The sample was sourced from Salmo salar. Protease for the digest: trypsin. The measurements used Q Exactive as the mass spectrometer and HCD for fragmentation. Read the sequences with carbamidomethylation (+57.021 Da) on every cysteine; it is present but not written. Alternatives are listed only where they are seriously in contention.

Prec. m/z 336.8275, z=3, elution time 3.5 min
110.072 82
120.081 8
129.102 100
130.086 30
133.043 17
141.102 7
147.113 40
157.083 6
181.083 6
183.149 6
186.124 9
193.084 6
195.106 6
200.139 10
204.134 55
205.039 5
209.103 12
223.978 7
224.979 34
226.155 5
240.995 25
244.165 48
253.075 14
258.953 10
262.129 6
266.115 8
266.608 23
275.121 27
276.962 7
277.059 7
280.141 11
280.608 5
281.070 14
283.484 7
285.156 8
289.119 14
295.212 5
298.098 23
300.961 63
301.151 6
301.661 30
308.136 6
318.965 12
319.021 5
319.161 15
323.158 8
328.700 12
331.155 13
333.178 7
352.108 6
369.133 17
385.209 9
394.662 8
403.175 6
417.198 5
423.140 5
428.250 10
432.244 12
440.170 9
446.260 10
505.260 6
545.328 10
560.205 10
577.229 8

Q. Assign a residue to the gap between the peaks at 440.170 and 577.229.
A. The gap amounts to 137.059; the matching residue is histidine (H) at residue mass 137.059.

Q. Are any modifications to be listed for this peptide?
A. Yes (deamidation on N7).

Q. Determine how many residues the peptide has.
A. 9 amino acid residues.

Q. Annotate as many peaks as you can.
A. {"y1": 147.113, "y2": 204.134, "y3": 319.161, "y4": 432.244, "y5^2": 285.156, "y8^3": 283.484, "b2": 298.098, "b3": 369.133, "b4": 440.170, "b5": 577.229, "b5^2": 289.119, "b7^2": 403.175, "y1-H2O": 129.102, "y1-NH3": 130.086, "y2-H2O": 186.124, "y3-H2O": 301.151, "b7-NH3^2": 394.662, "a1": 133.043, "parent-NH3^3": 331.155, "int(HAA)": 280.141, "int(HAAH)": 417.198, "imm H": 110.072}

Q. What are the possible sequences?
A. CHAAHLN[+0.9840]GK
Confidence: 0.99
Lower-ranked matches: none in contention